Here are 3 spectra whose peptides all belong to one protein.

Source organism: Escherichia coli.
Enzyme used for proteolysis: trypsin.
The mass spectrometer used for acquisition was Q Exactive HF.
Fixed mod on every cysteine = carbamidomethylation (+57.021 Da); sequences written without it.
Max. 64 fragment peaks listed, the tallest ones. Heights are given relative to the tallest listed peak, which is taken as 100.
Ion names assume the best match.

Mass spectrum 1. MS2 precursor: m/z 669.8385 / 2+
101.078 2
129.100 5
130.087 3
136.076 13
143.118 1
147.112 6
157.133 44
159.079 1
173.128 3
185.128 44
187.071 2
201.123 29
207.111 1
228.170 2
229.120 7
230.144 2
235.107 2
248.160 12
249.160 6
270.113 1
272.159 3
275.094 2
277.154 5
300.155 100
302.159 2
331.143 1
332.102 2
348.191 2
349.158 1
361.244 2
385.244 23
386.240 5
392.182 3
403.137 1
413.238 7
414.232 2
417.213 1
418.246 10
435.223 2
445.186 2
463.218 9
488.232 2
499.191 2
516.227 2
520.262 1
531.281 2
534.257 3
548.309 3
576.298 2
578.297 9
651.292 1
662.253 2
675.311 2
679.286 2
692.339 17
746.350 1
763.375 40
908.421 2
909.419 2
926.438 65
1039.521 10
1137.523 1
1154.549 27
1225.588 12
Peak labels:
| m/z | ion |
|---|---|
| 130.087 | y1-NH3 |
| 136.076 | Imm-Y |
| 147.112 | y1 |
| 157.133 | a2 |
| 185.128 | b2 |
| 187.071 | AD internal |
| 201.123 | DI-CO internal |
| 207.111 | YA-CO internal |
| 229.120 | DI internal |
| 235.107 | YA internal |
| 248.160 | y2 |
| 249.160 | IY-CO internal |
| 272.159 | a3 |
| 277.154 | IY internal |
| 300.155 | b3 |
| 331.143 | CGI internal |
| 332.102 | NCG internal |
| 348.191 | IYA internal |
| 361.244 | y3 |
| 385.244 | a4 |
| 392.182 | DIY internal |
| 403.137 | ANCG internal |
| 413.238 | b4 |
| 445.186 | NCGI internal |
| 463.218 | ADIY internal |
| 520.262 | y9++ |
| 548.309 | a5 |
| 576.298 | b5 |
| 578.297 | y5 |
| 675.311 | y6-NH3 |
| 692.339 | y6 |
| 746.350 | y7-NH3 |
| 763.375 | y7 |
| 908.421 | y8-H2O |
| 909.419 | y8-NH3 |
| 926.438 | y8 |
| 1039.521 | y9 |
| 1137.523 | y10-NH3 |
| 1154.549 | y10 |
| 1225.588 | y11 |
Proposed peptide: IADIYANCGITK
Probability: 99%
Also possible: -

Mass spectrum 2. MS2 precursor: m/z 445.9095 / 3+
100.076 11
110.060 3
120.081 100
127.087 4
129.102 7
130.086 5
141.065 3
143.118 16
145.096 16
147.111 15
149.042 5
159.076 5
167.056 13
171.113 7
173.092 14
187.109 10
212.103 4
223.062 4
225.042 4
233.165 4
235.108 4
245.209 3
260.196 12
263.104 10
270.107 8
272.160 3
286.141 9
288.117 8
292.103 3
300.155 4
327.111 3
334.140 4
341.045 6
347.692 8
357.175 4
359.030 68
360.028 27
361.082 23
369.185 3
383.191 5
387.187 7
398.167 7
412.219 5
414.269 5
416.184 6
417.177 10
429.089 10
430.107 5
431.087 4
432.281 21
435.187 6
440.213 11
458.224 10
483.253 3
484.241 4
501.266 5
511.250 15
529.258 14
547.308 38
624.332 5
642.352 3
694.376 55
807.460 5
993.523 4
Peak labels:
| m/z | ion |
|---|---|
| 120.081 | Imm-F |
| 129.102 | y1-H2O |
| 130.086 | y1-NH3 |
| 141.065 | TG-H2O internal |
| 143.118 | GL-CO internal |
| 145.096 | a2 |
| 147.111 | y1 |
| 159.076 | TG internal |
| 171.113 | GL internal |
| 173.092 | b2 |
| 212.103 | b3-H2O |
| 235.108 | FD-CO internal |
| 260.196 | y2 |
| 263.104 | FD internal |
| 270.107 | DAT-H2O internal |
| 272.160 | TGL internal |
| 286.141 | GLD internal |
| 288.117 | DAT internal |
| 300.155 | LDA internal |
| 334.140 | FDA internal |
| 347.692 | y6++ |
| 357.175 | GLDA internal |
| 387.187 | TGLD internal |
| 414.269 | y4-H2O |
| 432.281 | y4 |
| 435.187 | FDAT internal |
| 440.213 | b5-H2O |
| 458.224 | b5 |
| 501.266 | a6 |
| 511.250 | b6-H2O |
| 529.258 | b6 |
| 547.308 | y5 |
| 624.332 | b7-H2O |
| 694.376 | y6 |
| 807.460 | y7 |
| 993.523 | y9 |
Proposed peptide: ATGLDALFDATIK
Probability: 99%
Also possible: -

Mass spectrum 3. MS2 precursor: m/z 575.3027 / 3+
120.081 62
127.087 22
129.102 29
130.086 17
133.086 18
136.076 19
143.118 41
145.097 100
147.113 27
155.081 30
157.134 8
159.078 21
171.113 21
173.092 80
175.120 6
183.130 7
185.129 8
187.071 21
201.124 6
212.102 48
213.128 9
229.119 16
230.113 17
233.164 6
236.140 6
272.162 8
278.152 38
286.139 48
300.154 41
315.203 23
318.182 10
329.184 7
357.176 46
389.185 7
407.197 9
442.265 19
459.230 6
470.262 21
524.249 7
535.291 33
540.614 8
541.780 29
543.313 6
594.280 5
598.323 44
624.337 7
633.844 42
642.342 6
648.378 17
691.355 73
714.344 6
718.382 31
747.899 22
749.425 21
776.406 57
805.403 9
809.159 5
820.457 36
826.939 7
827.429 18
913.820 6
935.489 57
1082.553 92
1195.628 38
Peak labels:
| m/z | ion |
|---|---|
| 120.081 | Imm-F |
| 129.102 | y1-H2O |
| 130.086 | y1-NH3 |
| 143.118 | GL-CO internal |
| 145.097 | a2 |
| 147.113 | y1 |
| 155.081 | b2-H2O |
| 157.134 | AL-CO internal |
| 171.113 | GL internal |
| 173.092 | b2 |
| 185.129 | AL internal |
| 187.071 | DA internal |
| 201.124 | LD-CO internal |
| 212.102 | b3-H2O |
| 229.119 | LD internal |
| 230.113 | b3 |
| 272.162 | TGL internal |
| 278.152 | y2 |
| 286.139 | GLD internal |
| 300.154 | LDA internal |
| 357.176 | GLDA internal |
| 389.185 | y3-H2O |
| 407.197 | y3 |
| 535.291 | y4 |
| 541.780 | y9++ |
| 598.323 | y10++ |
| 624.337 | b7-H2O |
| 633.844 | y11++ |
| 642.342 | b7 |
| 648.378 | y5 |
| 691.355 | y12++ |
| 747.899 | y13++ |
| 749.425 | y6 |
| 776.406 | y14++ |
| 820.457 | y7 |
| 826.939 | y15++ |
| 935.489 | y8 |
| 1082.553 | y9 |
| 1195.628 | y10 |
Proposed peptide: ATGLDALFDATIKEMK
Probability: 99%
Also possible: -

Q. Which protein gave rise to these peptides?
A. Phosphopentomutase (deoB, P0A6K8).

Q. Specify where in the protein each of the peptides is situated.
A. IADIYANCGITK (260-271), ATGLDALFDATIK (275-287), ATGLDALFDATIKEMK (275-290).

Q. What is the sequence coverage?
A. 28 of 407 residues (7%).